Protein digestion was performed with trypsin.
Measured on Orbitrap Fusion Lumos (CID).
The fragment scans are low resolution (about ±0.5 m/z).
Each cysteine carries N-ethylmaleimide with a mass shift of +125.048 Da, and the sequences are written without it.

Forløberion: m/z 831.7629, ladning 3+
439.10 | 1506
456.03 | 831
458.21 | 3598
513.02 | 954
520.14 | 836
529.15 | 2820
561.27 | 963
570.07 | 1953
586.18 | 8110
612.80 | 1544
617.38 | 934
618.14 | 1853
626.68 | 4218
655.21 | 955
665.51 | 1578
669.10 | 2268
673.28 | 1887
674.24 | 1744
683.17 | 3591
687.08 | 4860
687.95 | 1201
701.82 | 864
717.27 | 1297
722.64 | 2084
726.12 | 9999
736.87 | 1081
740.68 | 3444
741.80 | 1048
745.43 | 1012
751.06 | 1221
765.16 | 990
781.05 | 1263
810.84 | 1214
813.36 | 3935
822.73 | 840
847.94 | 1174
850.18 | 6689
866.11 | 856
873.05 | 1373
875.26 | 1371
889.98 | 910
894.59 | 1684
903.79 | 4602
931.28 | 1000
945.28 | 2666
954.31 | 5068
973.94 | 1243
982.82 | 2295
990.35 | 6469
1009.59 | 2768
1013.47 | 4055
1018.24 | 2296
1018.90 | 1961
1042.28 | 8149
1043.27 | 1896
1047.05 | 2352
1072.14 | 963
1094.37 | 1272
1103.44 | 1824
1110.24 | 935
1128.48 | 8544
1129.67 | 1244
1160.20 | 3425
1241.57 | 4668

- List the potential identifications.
  1) LGVYHDQTQPLIDYYTGAGILR (0.99)

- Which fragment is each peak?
  726.12,y13++
1128.48,y10
1042.28,b9
586.18,y6
850.18,y8
954.31,b16++
687.08,y7
1241.57,y11
903.79,b15++
626.68,b11++
1013.47,y9
813.36,b7
458.21,y4
683.17,b12++
740.68,b13++
1160.20,b21++
529.15,y5
1047.05,b19++
1018.24,b18++
982.82,b17++
570.07,b5 or b10++
1043.27,b9 M+1
1103.44,b20++ or y19-H2O++
1129.67,y10 M+1
973.94,b17-H2O++
687.95,y7 M+1
822.73,b14++

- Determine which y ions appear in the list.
  y4, y5, y6, y7, y8, y9, y10, y11 and y13.

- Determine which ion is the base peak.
  The m/z 726.12 peak is y13++, meaning the last 13 residues (PLIDYYTGAGILR), charge 2+.

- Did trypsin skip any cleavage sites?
  Zero.

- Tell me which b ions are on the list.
  b7, b9, b11, b12, b13, b14, b15, b16, b17, b18, b19 and b21.